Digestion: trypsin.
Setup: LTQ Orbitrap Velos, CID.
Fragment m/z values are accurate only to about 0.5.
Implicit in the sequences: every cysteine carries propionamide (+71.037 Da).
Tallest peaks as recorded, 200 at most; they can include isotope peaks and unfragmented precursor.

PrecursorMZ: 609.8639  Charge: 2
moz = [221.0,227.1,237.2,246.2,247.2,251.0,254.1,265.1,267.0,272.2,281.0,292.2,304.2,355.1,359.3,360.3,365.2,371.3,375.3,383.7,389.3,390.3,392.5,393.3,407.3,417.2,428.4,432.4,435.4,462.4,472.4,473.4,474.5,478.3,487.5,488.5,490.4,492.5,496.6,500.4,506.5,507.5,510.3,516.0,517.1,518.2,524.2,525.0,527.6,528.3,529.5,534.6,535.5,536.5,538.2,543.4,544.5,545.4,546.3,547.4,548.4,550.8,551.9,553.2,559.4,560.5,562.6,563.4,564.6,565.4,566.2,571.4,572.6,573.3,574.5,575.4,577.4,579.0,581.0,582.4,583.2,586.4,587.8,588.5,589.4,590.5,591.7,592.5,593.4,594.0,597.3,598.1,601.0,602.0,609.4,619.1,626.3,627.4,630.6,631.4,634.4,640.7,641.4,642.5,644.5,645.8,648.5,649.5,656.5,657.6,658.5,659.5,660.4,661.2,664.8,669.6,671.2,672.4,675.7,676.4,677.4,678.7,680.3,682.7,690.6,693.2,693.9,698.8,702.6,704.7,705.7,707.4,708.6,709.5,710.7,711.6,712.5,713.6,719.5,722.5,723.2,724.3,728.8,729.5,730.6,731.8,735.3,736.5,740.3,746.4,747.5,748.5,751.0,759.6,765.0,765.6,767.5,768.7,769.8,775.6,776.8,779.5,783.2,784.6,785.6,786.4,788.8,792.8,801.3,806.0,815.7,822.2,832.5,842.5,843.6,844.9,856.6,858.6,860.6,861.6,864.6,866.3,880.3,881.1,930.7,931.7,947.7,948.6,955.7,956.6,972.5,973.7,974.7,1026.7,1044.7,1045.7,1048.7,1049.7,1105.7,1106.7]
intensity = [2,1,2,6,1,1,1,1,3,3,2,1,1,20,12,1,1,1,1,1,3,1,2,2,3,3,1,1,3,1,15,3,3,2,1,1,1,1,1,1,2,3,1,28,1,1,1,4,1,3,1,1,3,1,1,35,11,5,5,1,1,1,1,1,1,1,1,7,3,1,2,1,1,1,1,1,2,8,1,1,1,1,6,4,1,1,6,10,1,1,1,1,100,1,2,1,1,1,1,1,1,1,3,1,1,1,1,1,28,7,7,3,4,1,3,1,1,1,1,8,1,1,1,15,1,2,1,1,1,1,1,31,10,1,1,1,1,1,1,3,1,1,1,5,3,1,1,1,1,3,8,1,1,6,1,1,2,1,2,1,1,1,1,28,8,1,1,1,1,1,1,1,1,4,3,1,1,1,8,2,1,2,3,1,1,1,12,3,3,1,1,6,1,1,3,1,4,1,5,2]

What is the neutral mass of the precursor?
Subtract 1.00728 from the m/z and multiply the result by 2: 1217.713 Da.

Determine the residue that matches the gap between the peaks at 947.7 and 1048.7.
Gap 101.0: threonine (T), residue mass 101.0.

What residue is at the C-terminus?
Arginine (R).

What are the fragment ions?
[(246.2, "y2+"), (272.2, "b3+"), (359.3, "y3+"), (360.3, "y3+ 13C"), (407.3, "a4+"), (417.2, "b4-H2O+"), (435.4, "b4+"), (472.4, "y4+"), (473.4, "y4+ 13C"), (474.5, "y8++"), (516.0, "y9-H2O++"), (525.0, "y9++"), (543.4, "y5+"), (544.5, "y5+ 13C"), (563.4, "b5+"), (601.0, "precursor-H2O++"), (656.5, "y6+"), (657.6, "y6+ 13C"), (658.5, "b6-H2O+"), (676.4, "b6+"), (677.4, "b6+ 13C"), (729.5, "b7-H2O+"), (730.6, "b7-H2O+ 13C"), (747.5, "b7+"), (748.5, "b7+ 13C"), (784.6, "y7+"), (785.6, "y7+ 13C"), (842.5, "b8-H2O+"), (860.6, "b8+"), (861.6, "b8+ 13C"), (947.7, "y8+"), (948.6, "y8+ 13C"), (955.7, "b9-H2O+"), (973.7, "b9+"), (974.7, "b9+ 13C"), (1044.7, "b10+"), (1045.7, "b10+ 13C"), (1048.7, "y9+"), (1049.7, "y9+ 13C"), (1105.7, "y10+"), (1106.7, "y10+ 13C")]

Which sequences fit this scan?
* IGTYQIALLAR [almost certain, 99%]

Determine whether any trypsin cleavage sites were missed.
No site was missed.

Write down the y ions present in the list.
y2, y3, y4, y5, y6, y7, y8, y9 and y10.